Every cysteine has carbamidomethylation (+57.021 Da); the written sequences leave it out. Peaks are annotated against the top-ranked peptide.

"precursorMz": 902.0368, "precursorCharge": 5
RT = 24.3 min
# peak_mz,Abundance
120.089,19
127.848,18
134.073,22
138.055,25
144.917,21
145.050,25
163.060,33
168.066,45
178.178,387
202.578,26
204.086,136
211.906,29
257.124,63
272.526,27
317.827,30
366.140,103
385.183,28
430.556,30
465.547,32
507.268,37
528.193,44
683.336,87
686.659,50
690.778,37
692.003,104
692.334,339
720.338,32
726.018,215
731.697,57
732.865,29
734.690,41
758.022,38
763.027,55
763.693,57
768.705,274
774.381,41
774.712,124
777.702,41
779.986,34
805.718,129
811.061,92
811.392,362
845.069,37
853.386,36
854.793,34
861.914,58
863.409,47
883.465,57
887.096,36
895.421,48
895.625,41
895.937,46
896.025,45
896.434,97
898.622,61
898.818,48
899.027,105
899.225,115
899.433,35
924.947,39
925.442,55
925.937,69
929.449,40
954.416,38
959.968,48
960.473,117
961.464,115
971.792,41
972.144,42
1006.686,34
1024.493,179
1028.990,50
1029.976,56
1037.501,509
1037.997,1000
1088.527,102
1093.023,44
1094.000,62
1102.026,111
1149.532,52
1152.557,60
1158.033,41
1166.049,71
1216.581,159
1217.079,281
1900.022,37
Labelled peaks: 732.865 (y_11++), 924.947 (y_14++ +QQQ), 1037.501 (y_16++ +PQ), 692.003 (y_16+++), 1102.026 (y_17++ +Q(+0.98)), 1166.049 (y_18++ +Q), 777.702 (y_18+++), 507.268 (b_8++), 896.434 (b_14++), 960.473 (b_15++ +Q), 1024.493 (b_16++ +Q), 683.336 (b_16+++), 1088.527 (b_17++ +Q), 726.018 (b_17+++), 1152.557 (b_18++ +Q), 768.705 (b_18+++), 1217.079 (b_19++ +Q(+0.98)), 929.449 (b_22+++ +PQQ), 972.144 (b_23+++ +Q), 1028.990 (y_16-NH3++), 898.622 (p-NH3^5), 385.183 (internal-QQQ), 898.818 (p-NH3^5 isotope), 925.442 (y_14++ isotope), 925.937 (y_14++ 2nd isotope), 1037.997 (y_16++ isotope)
Candidate sequences:
1) HHLLQQQQQ(+0.98)QQHQQQQQQQ(+0.98)PQQQQQQHQQQQQQQR | 10%
2) HHLLQQQQQ(+0.98)QQHQQQQQQQPQ(+0.98)QQQQQHQQQQQQQR | 5%
3) HHLLQQQQQQQ(+0.98)HQQQQQQQPQQ(+0.98)QQQQHQQQQQQQR | 5%
4) HHLLQQQQQ(+0.98)QQHQQQQQQQPQQQQ(+0.98)QQHQQQQQQQR | 5%
Too few site-determining ions to place the modification firmly.

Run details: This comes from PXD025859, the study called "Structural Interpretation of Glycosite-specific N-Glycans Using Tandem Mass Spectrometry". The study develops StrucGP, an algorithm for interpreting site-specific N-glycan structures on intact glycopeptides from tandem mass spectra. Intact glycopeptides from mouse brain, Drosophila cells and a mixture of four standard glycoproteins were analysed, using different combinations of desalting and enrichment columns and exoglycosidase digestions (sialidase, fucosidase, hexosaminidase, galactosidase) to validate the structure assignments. Proteins reduced (DTT), alkylated (iodoacetamide), trypsin digested twice, desalted on C18/HLB; intact glycopeptides enriched by Oasis MAX and/or ZIC-HILIC in different orders; some treated with exoglycosidases; LC-MS/MS on Orbitrap Fusion Lumos with stepped collision energy. Sample conditions: organism: Mus musculus; material: brain; treatment: hexosaminidase. The peptides result from digestion with trypsin. Measured on Orbitrap Fusion Lumos (HCD).